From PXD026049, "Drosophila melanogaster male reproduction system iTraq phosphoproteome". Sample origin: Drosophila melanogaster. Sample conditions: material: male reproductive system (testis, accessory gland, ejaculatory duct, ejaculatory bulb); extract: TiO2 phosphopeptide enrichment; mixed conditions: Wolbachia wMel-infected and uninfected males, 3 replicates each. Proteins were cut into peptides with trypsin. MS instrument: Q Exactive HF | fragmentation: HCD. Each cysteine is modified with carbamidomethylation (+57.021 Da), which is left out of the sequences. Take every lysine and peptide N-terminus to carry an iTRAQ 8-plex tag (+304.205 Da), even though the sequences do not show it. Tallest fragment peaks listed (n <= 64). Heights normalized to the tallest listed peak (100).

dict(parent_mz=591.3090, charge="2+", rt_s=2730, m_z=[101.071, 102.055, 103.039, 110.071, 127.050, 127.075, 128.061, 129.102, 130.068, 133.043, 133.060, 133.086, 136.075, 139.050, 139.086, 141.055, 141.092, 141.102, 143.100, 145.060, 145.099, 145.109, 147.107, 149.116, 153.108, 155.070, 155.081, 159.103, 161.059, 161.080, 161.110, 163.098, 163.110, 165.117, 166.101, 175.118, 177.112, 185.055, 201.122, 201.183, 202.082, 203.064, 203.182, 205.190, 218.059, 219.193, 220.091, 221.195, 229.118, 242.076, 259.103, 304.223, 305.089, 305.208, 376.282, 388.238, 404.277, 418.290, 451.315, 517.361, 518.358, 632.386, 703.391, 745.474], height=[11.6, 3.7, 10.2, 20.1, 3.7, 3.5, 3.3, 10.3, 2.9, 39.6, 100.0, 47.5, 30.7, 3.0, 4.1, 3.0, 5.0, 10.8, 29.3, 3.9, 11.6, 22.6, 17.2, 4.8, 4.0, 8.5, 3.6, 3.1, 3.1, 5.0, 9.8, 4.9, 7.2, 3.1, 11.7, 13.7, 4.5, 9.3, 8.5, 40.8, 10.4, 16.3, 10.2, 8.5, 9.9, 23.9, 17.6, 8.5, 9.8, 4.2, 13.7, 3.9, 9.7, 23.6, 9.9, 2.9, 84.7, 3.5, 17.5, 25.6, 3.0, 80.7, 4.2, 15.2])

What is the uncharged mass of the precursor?
1180.603 Da [(m/z − 1.00728) × 2].

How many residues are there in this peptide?
8 residues in total.

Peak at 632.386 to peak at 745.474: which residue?
The step is 113.088; leucine or isoleucine (L/I) has residue mass 113.084 and matches it.

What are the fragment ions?
133.06  y1 +N
220.09  y2 +S
404.28  b1 +V
517.36  b2 +I
632.39  b3 +D
745.47  b4 +L
202.08  y2-H2O
203.06  y2-NH3
259.10  y3-H2O
376.28  a1
305.09  CGS internal
133.04  Imm-C(cam)
305.21  tag ion

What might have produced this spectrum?
  VIDLCGSN	0.99

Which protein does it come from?
GH11711p (CG17093, Q9VKT1), residues 1066 to 1073.

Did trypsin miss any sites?
None present.